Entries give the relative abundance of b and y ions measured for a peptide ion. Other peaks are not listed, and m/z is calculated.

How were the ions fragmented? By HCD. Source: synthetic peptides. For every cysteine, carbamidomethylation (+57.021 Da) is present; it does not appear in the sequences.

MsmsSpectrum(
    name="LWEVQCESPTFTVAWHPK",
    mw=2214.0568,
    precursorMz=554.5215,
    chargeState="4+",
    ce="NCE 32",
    data=[(147.113, 14, "y(1)"), (191.116, 3, "y(3)++"), (244.166, 56, "y(2)"), (284.156, 4, "y(4)++"), (300.171, 64, "b(2)"), (319.674, 15, "y(5)++"), (329.180, 2, "y(8)+++"), (369.208, 8, "y(6)++"), (381.224, 22, "y(3)"), (419.732, 3, "y(7)++"), (429.213, 37, "b(3)"), (493.266, 2, "y(8)++"), (528.282, 16, "b(4)"), (543.790, 3, "y(9)++"), (563.268, 2, "y(14)+++"), (567.304, 50, "y(4)"), (592.317, 4, "y(10)++"), (596.291, 2, "y(15)+++"), (635.833, 3, "y(11)++"), (638.341, 100, "y(5)"), (656.340, 5, "b(5)"), (737.409, 38, "y(6)"), (838.457, 27, "y(7)"), (985.525, 11, "y(8)"), (1032.446, 3, "b(8)"), (1086.573, 7, "y(9)")]
)

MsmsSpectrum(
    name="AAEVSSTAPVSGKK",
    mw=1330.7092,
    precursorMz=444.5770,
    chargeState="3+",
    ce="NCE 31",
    data=[(143.081, 47, "b(2)"), (147.113, 13, "y(1)"), (272.124, 24, "b(3)"), (275.208, 3, "y(2)"), (308.195, 39, "y(6)++"), (332.229, 6, "y(3)"), (343.713, 7, "y(7)++"), (371.193, 6, "b(4)"), (394.237, 5, "y(8)++"), (419.261, 28, "y(4)"), (437.753, 10, "y(9)++"), (458.225, 8, "b(5)"), (481.269, 28, "y(10)++"), (518.330, 14, "y(5)"), (530.803, 15, "y(11)++"), (593.309, 3, "b(13)++"), (595.325, 10, "y(12)++"), (615.382, 100, "y(6)"), (630.843, 5, "y(13)++"), (686.420, 23, "y(7)"), (787.467, 16, "y(8)"), (874.499, 19, "y(9)"), (961.531, 33, "y(10)")]
)

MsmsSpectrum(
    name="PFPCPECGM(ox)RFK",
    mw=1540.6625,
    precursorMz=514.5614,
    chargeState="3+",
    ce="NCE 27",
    data=[(147.113, 2, "y(1)"), (245.128, 18, "b(2)"), (294.181, 1, "y(2)"), (407.689, 1, "y(6)++"), (450.282, 1, "y(3)"), (502.212, 2, "b(4)"), (520.736, 12, "y(8)++"), (597.318, 1, "y(4)"), (599.265, 1, "b(5)"), (600.752, 8, "y(9)++"), (649.278, 100, "y(10)++"), (654.339, 1, "y(5)"), (722.812, 10, "y(11)++"), (728.307, 1, "b(6)"), (814.370, 2, "y(6)"), (943.412, 1, "y(7)"), (1040.465, 11, "y(8)"), (1200.496, 1, "y(9)")]
)

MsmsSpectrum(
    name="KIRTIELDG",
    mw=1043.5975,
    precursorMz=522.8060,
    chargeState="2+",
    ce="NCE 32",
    data=[(191.066, 49, "y(2)"), (242.186, 1, "b(2)"), (304.150, 10, "y(3)"), (306.713, 5, "b(5)++"), (371.235, 39, "b(6)++"), (398.287, 6, "b(3)"), (427.777, 45, "b(7)++"), (433.193, 2, "y(4)"), (485.290, 75, "b(8)++"), (499.335, 4, "b(4)"), (612.419, 19, "b(5)"), (741.462, 100, "b(6)"), (803.426, 15, "y(7)"), (854.546, 39, "b(7)"), (916.510, 16, "y(8)"), (969.573, 3, "b(8)")]
)

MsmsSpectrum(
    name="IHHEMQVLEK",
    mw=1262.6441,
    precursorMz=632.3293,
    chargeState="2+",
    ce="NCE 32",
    data=[(147.113, 24, "y(1)"), (251.150, 94, "b(2)"), (276.155, 16, "y(2)"), (388.209, 16, "b(3)"), (388.679, 11, "b(6)++"), (389.239, 13, "y(3)"), (438.213, 14, "b(7)++"), (488.308, 7, "y(4)"), (494.755, 5, "b(8)++"), (507.258, 60, "y(8)++"), (517.252, 7, "b(4)"), (559.277, 2, "b(9)++"), (575.787, 63, "y(9)++"), (616.366, 5, "y(5)"), (648.292, 5, "b(5)"), (747.407, 16, "y(6)"), (776.351, 13, "b(6)"), (875.419, 23, "b(7)"), (876.450, 36, "y(7)"), (988.503, 7, "b(8)"), (1013.508, 100, "y(8)"), (1117.546, 4, "b(9)"), (1150.567, 1, "y(9)")]
)

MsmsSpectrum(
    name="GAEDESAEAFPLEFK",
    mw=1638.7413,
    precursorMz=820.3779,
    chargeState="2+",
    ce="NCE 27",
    data=[(129.066, 17, "b(2)"), (147.113, 10, "y(1)"), (258.108, 13, "b(3)"), (294.181, 25, "y(2)"), (373.135, 21, "b(4)"), (423.224, 10, "y(3)"), (502.178, 14, "b(5)"), (536.308, 3, "y(4)"), (589.210, 8, "b(6)"), (633.361, 100, "y(5)"), (660.247, 8, "b(7)"), (780.429, 37, "y(6)"), (789.290, 7, "b(8)"), (851.466, 41, "y(7)"), (860.327, 10, "b(9)"), (980.509, 36, "y(8)"), (1007.395, 8, "b(10)"), (1051.546, 31, "y(9)"), (1138.578, 40, "y(10)"), (1267.620, 11, "y(11)"), (1382.647, 13, "y(12)")]
)

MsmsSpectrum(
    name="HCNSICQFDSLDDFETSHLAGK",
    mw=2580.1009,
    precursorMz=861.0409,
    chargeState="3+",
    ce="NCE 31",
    data=[(147.113, 50, "y(1)"), (204.134, 55, "y(2)"), (250.090, 9, "b(4)++"), (275.171, 68, "y(3)"), (298.097, 48, "b(2)"), (306.632, 9, "b(5)++"), (386.647, 19, "b(6)++"), (388.255, 36, "y(4)"), (412.140, 20, "b(3)"), (421.722, 9, "y(8)++"), (495.256, 9, "y(9)++"), (499.172, 50, "b(4)"), (525.314, 42, "y(5)"), (552.770, 9, "y(10)++"), (610.283, 15, "y(11)++"), (612.256, 100, "b(5)"), (612.346, 25, "y(6)"), (666.825, 16, "y(12)++"), (713.394, 66, "y(7)"), (772.286, 74, "b(6)"), (900.345, 94, "b(7)"), (989.505, 42, "y(9)"), (1047.413, 31, "b(8)"), (1104.532, 39, "y(10)"), (1162.440, 31, "b(9)"), (1219.559, 77, "y(11)"), (1249.472, 17, "b(10)"), (1332.643, 22, "y(12)"), (1419.675, 23, "y(13)"), (1534.702, 15, "y(14)")]
)

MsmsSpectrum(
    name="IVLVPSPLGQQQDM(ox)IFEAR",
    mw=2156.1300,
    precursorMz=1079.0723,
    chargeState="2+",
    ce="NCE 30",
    data=[(175.119, 4, "y(1)"), (213.160, 85, "b(2)"), (246.156, 7, "y(2)"), (326.244, 100, "b(3)"), (375.199, 5, "y(3)"), (425.312, 12, "b(4)"), (522.267, 7, "y(4)"), (609.397, 1, "b(6)"), (635.351, 2, "y(5)"), (669.809, 1, "y(11)++"), (774.877, 33, "y(13)++"), (782.387, 5, "y(6)"), (818.393, 5, "y(14)++"), (866.920, 41, "y(15)++"), (897.413, 3, "y(7)"), (916.454, 8, "y(16)++"), (1025.472, 4, "y(8)"), (1153.531, 4, "y(9)"), (1281.589, 2, "y(10)"), (1338.611, 7, "y(11)"), (1451.695, 1, "y(12)"), (1548.748, 7, "y(13)"), (1635.780, 3, "y(14)"), (1732.832, 30, "y(15)")]
)

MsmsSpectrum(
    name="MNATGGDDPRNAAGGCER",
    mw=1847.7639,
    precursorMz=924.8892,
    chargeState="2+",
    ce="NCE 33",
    data=[(175.119, 3, "y(1)"), (246.091, 2, "b(2)"), (304.162, 1, "y(2)"), (317.128, 1, "b(3)"), (418.175, 1, "b(4)"), (464.192, 1, "y(3)"), (495.730, 1, "y(9)++"), (521.214, 1, "y(4)"), (544.257, 100, "y(10)++"), (578.235, 1, "y(5)"), (601.770, 1, "y(11)++"), (647.245, 1, "b(7)"), (649.272, 1, "y(6)"), (659.284, 1, "y(12)++"), (687.794, 1, "y(13)++"), (716.305, 1, "y(14)++"), (720.309, 1, "y(7)"), (762.272, 2, "b(8)"), (766.829, 1, "y(15)++"), (802.348, 1, "y(16)++"), (834.352, 2, "y(8)"), (859.369, 1, "y(17)++"), (1015.426, 1, "b(10)"), (1087.506, 3, "y(10)"), (1129.469, 1, "b(11)"), (1200.506, 1, "b(12)"), (1202.533, 1, "y(11)"), (1271.543, 1, "b(13)"), (1328.565, 1, "b(14)"), (1674.660, 1, "b(17)")]
)

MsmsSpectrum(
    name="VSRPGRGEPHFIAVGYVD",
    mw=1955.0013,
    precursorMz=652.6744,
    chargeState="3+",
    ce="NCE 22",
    data=[(134.045, 5, "y(1)"), (233.113, 27, "y(2)"), (396.177, 2, "y(3)"), (420.228, 1, "b(8)++"), (453.198, 2, "y(4)"), (537.284, 2, "b(10)++"), (552.266, 2, "y(5)"), (610.818, 3, "b(11)++"), (623.304, 2, "y(6)"), (667.360, 8, "b(12)++"), (702.878, 12, "b(13)++"), (736.388, 1, "y(7)"), (752.413, 19, "b(14)++"), (780.923, 50, "b(15)++"), (862.455, 100, "b(16)++"), (885.458, 1, "y(16)++"), (911.989, 7, "b(17)++")]
)

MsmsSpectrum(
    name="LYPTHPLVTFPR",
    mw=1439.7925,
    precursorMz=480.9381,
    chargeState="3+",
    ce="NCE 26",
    data=[(175.119, 1, "y(1)"), (260.648, 1, "y(4)++"), (272.172, 2, "y(2)"), (277.155, 12, "b(2)"), (310.182, 1, "y(5)++"), (415.250, 6, "y(7)++"), (419.240, 2, "y(3)"), (483.780, 25, "y(8)++"), (520.288, 7, "y(4)"), (534.303, 5, "y(9)++"), (582.830, 100, "y(10)++"), (619.356, 7, "y(5)"), (664.362, 9, "y(11)++"), (732.440, 3, "y(6)"), (829.493, 57, "y(7)"), (966.552, 3, "y(8)"), (1067.600, 1, "y(9)")]
)